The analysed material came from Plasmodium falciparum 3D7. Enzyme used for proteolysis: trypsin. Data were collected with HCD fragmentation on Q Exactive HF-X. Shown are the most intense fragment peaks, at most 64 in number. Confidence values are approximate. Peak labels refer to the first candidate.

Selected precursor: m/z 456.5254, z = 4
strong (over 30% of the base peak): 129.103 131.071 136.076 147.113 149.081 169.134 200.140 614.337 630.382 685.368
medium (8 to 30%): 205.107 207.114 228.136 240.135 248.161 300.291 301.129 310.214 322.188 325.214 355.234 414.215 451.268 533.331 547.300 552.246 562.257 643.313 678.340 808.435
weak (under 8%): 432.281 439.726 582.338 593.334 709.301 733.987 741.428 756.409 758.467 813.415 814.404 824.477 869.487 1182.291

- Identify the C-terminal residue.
  K, that is, lysine.

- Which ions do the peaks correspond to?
  m/z 129.10: y1-H2O
m/z 136.08: Y immonium
m/z 169.13: a2
m/z 147.11: y1
m/z 630.38: y6
m/z 248.16: y2
m/z 310.21: b3
m/z 414.22: int(LYH)
m/z 533.33: y5
m/z 432.28: y4
m/z 824.48: b7

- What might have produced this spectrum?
  PVLYHLTLQKPTAITK
Conf.: 99%

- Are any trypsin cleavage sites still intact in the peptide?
  None present.